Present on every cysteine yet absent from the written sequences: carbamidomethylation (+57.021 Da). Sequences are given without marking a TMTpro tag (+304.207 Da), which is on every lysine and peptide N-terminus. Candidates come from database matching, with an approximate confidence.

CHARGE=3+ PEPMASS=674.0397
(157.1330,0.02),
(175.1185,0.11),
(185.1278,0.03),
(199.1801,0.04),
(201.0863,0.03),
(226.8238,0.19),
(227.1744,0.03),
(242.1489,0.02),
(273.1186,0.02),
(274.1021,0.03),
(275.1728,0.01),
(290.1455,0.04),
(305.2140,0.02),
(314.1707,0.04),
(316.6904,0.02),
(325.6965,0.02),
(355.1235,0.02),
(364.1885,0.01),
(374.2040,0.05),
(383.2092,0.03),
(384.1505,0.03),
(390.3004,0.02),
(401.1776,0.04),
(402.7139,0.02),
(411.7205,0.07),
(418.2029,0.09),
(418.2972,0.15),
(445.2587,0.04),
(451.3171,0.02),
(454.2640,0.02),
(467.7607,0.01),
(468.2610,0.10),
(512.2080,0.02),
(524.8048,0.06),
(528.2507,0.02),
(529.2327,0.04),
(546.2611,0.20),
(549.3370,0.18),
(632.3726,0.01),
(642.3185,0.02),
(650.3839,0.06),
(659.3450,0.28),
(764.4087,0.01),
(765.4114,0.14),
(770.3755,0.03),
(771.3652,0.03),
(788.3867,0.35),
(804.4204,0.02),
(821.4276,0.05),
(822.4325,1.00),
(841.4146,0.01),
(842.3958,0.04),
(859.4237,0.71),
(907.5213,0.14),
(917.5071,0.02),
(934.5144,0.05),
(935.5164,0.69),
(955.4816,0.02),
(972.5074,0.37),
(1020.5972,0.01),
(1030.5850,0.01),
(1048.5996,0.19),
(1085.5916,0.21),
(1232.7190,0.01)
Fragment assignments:
175.1185 → y1
290.1455 → y2
418.2029 → y3
546.2611 → y4
659.3450 → y5
788.3867 → y6
859.4237 → y7
972.5074 → y8
1085.5916 → y9
418.2972 → b1
549.3370 → b2
650.3839 → b3
765.4114 → b4
822.4325 → b5
935.5164 → b6
1048.5996 → b7
1232.7190 → b9
273.1186 → y2-NH3
401.1776 → y3-NH3
528.2507 → y4-H2O
529.2327 → y4-NH3
642.3185 → y5-NH3
770.3755 → y6-H2O
771.3652 → y6-NH3
841.4146 → y7-H2O
842.3958 → y7-NH3
955.4816 → y8-NH3
632.3726 → b3-H2O
804.4204 → b5-H2O
917.5071 → b6-H2O
1030.5850 → b7-H2O
390.3004 → a1
907.5213 → a6
157.1330 → int. LA-CO
185.1278 → int. LA
199.1801 → int. IL-CO
201.0863 → int. AE
227.1744 → int. IL
242.1489 → int. IQ
274.1021 → int. TDG
314.1707 → int. LAE
305.2140 → whole tag
Hits:
1. LMTDGILLAEIQQDR, confident
Mods: only the fixed ones
Molecular formula: C81[13C]7H151N21[15N]2O28S
Error: -1.1 ppm
Share of listed intensity explained: 86%
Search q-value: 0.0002

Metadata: The sample was digested using trypsin. Analysis was carried out on Orbitrap Fusion Lumos.